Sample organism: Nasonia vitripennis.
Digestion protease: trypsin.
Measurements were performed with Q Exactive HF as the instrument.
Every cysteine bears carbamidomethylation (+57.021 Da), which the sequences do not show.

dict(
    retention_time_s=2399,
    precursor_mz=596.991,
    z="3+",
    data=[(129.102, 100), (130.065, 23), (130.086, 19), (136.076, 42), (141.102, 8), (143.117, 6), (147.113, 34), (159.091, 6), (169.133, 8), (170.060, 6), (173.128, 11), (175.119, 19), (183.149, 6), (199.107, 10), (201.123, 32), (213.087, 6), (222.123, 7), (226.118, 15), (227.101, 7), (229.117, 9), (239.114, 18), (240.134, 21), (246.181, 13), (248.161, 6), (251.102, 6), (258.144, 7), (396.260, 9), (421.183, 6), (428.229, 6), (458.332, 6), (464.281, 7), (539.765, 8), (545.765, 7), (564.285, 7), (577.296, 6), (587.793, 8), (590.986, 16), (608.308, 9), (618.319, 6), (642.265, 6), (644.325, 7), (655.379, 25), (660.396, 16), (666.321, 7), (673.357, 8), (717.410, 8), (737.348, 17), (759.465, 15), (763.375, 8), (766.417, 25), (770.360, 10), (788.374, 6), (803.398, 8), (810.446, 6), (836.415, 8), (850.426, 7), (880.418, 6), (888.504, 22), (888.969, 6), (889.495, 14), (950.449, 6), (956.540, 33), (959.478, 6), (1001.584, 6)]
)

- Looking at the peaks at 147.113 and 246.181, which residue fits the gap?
  Spacing 99.068 -> valine (V), residue mass 99.068.

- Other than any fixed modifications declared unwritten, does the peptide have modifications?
  Nope.

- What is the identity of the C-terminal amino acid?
  Lysine, K.

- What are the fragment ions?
  y1	147.113
y2	246.181
y4	458.332
y6	660.396
y7	759.465
y8	888.504
y9	1001.584
y14++	766.417
b2	258.144
b7	788.374
b12++	666.321
y1-H2O	129.102
y1-NH3	130.086
b2-H2O	240.134
b6-H2O	642.265
b7-H2O	770.360
precursor-H2O+++	590.986

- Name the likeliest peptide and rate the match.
  1. EKGETDKIEVSDVIVK: 0.99

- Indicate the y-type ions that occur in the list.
  y1, y2, y4, y6, y7, y8, y9 and y14.

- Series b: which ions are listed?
  b2, b7 and b12.

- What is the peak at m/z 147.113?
  m/z 147.113 corresponds to y1, i.e. the last residue (K), charge 1+.